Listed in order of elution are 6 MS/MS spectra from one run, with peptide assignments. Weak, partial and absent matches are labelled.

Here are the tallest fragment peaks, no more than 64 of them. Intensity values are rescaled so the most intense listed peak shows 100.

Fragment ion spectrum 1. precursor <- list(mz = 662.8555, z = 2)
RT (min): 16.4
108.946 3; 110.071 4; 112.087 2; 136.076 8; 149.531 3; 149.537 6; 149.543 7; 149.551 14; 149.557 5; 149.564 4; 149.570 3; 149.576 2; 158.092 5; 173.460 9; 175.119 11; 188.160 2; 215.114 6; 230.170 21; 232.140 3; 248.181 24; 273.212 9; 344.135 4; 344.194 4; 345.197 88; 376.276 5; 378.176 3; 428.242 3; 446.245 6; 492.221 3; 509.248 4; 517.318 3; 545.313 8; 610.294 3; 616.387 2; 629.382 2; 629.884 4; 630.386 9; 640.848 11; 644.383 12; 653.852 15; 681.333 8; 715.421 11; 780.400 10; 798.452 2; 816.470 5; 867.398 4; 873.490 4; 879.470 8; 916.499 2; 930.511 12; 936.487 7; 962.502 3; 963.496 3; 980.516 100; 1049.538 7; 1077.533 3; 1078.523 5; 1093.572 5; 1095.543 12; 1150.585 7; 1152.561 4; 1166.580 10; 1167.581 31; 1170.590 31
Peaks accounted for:
ion	m/z
y1	175.12
y2	232.14
y5	509.25
y6	610.29
y7	681.33
y8	780.40
y9	879.47
y10	980.52
b1	345.20
b2	446.25
b3	545.31
b4	644.38
b5	715.42
b6	816.47
b7	873.49
b8	930.51
b9	1093.57
b10	1150.59
y1-NH3	158.09
y2-NH3	215.11
y3-NH3	378.18
y5-NH3	492.22
y10-H2O	962.50
y10-NH3	963.50
b6-H2O	798.45
a3	517.32
a4	616.39
prec-H2O^2	653.85
R-NH3 immonium	112.09
Y immonium	136.08
tag ion	230.17
Candidates:
1) [+229.1629]-N[+0.9840]TVVATGGYGR	0.99

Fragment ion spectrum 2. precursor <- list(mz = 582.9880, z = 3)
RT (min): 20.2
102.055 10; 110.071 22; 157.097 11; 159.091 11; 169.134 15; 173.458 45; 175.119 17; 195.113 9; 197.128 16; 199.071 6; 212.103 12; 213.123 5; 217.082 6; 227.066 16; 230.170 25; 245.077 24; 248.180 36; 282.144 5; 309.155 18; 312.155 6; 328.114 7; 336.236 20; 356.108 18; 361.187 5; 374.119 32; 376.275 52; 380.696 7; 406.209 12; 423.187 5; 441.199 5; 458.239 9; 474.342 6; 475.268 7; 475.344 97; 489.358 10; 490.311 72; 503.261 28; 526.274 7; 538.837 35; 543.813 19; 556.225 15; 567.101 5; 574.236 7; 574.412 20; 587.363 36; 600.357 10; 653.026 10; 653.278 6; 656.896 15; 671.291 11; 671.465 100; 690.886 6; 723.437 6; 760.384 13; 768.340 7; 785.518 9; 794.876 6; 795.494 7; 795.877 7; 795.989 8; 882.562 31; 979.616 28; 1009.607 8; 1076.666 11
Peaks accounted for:
ion	m/z
y1	376.28
y2	475.34
y3	574.41
y4	671.47
y4^2	336.24
y6	882.56
y7	979.62
y7^2	490.31
y8	1076.67
y8^2	538.84
y9^2	587.36
b2	245.08
b3	374.12
b5	574.24
b6	671.29
b7	768.34
b2-H2O	227.07
b3-H2O	356.11
b5-H2O	556.23
b6-H2O	653.28
a1	102.06
a2	217.08
internal PV-CO	169.13
internal PP	195.11
internal PV	197.13
internal PN	212.10
internal SPP	282.14
internal PPN	309.16
internal PPPN	406.21
internal PPPPN	503.26
tag ion	230.17
Candidates:
1) EDEISPPPPNPVVK[+229.1629]	0.99

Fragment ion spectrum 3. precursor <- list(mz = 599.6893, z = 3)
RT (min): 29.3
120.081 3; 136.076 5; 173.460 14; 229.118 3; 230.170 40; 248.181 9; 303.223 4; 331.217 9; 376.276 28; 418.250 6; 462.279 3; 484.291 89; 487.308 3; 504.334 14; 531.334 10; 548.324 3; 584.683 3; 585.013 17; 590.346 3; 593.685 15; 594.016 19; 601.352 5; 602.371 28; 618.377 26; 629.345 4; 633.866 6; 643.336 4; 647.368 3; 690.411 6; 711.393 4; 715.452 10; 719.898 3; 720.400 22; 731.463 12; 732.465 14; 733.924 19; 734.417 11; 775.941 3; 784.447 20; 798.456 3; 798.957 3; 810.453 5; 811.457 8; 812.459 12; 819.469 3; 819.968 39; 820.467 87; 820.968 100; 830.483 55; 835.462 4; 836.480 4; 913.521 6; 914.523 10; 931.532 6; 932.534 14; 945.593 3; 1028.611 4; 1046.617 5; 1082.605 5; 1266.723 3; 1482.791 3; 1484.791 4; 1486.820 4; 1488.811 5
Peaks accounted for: no ion series assigned
Candidates: no peptide assigned

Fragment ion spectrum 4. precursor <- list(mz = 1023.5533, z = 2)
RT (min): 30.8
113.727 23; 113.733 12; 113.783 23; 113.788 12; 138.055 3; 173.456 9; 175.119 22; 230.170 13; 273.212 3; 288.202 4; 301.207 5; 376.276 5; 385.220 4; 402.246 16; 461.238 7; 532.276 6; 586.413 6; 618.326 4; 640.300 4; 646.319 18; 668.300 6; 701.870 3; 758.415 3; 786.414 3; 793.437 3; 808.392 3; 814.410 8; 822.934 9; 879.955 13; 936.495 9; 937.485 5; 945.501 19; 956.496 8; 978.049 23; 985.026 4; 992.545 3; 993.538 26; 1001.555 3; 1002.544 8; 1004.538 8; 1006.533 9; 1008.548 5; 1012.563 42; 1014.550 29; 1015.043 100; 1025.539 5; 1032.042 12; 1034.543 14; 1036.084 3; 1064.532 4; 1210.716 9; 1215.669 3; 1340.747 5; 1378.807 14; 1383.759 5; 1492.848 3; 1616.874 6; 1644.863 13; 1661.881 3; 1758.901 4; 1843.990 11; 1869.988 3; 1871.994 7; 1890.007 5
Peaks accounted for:
ion	m/z
y1	175.12
y2	288.20
y3	402.25
y15^2	793.44
b1	301.21
b2	461.24
b3	532.28
b4	646.32
b6	814.41
b14	1644.86
b15	1758.90
b16	1871.99
y3-NH3	385.22
y11-NH3	1215.67
y13-NH3	1383.76
a1	273.21
a4	618.33
a6	786.41
a14	1616.87
a16	1843.99
prec-H2O^2	1014.55
prec-NH3^2	1015.04
tag ion	230.17
Candidates:
1) [+229.1629]-AC[+57.0215]ANPAPGSVILLENLR with a sodium ion in place of a proton (+21.982 Da) (unlocalised)	0.90

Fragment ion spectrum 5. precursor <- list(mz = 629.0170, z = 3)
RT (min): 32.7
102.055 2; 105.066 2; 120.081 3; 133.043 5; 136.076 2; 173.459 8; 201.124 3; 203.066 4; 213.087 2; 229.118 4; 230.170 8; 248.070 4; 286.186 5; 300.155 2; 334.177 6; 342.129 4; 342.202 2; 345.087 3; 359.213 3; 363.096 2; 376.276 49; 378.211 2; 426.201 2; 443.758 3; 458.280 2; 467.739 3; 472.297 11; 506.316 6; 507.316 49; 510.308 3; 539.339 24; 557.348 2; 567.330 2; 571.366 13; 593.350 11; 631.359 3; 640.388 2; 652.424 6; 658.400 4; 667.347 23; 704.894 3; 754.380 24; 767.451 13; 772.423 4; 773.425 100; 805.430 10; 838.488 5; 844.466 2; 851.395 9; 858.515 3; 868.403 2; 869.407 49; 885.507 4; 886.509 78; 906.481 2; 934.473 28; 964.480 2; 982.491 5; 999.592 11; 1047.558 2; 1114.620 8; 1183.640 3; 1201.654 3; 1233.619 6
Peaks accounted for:
ion	m/z
y1	376.28
y2	539.34
y3	652.42
y4	767.45
y5	838.49
b2	506.32
b3	593.35
b5	805.43
b6	934.47
b7	1047.56
b9	1233.62
a6	906.48
internal LAD	300.16
internal PDQ[+0.9840]	342.13
Y immonium	136.08
tag ion	230.17
Candidates:
1) [+229.1629]-YISPDQ[+0.9840]LADLYK[+229.1629]	0.99

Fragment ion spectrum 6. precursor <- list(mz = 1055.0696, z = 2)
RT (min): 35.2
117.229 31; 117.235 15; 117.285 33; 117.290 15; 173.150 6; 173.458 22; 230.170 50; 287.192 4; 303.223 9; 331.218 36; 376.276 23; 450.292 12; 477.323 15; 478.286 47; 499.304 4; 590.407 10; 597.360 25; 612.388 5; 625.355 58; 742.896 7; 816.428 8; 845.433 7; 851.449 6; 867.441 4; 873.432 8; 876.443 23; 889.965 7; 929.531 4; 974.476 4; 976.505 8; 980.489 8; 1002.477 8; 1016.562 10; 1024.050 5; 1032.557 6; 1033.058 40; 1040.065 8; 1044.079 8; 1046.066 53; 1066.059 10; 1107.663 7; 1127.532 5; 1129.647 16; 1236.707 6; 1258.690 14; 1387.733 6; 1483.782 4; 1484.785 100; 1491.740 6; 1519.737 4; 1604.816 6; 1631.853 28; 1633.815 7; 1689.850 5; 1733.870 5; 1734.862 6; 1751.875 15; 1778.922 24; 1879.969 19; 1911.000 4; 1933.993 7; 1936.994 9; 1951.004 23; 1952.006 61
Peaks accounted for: no ion series assigned
Candidates: unassigned

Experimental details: This one is from Homo sapiens. Sample details: material: sperm from semen; clinical group: normal. Enzymatic digestion was performed using trypsin. The instrument was Orbitrap Fusion, and the fragmentation method was HCD.